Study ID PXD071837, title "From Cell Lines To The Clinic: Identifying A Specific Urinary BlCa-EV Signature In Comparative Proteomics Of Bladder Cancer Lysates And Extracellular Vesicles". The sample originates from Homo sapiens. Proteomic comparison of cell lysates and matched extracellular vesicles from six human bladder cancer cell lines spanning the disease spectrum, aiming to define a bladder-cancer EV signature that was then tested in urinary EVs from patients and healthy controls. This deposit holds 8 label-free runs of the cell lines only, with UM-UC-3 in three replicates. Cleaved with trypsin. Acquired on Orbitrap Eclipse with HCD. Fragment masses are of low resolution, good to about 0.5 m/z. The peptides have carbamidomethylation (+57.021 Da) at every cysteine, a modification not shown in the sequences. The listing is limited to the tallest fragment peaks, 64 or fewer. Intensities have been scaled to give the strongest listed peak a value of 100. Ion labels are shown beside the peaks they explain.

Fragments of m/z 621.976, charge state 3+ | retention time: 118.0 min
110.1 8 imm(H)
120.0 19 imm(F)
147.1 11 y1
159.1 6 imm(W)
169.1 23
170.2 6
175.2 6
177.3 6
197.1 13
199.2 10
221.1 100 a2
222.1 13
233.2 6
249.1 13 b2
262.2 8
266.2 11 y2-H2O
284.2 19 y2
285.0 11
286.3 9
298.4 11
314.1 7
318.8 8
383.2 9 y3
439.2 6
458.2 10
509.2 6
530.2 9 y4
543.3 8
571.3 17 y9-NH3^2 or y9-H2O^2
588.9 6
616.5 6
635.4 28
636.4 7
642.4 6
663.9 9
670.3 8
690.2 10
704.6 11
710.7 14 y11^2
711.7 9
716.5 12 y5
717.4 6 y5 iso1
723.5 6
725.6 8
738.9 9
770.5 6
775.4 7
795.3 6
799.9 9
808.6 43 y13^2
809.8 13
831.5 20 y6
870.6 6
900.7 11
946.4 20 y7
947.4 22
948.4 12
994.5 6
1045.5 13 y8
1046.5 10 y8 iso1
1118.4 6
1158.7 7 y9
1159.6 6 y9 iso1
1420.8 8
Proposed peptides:
#1 TFPVTCLVDDWFVHK (confident)
PTMs: only the fixed ones; Formula: C88H126N20O23S; Cleavages seen: 11 of 14; Source protein: Membrane-bound glycerophospholipid O-acyltransferase 1 (MBOAT1, Q6ZNC8); Taxon: Homo sapiens; Measured neutral mass: 1862.906 Da; Order not fixed by the main ion series: T1-F2, P3-V4, T5-C6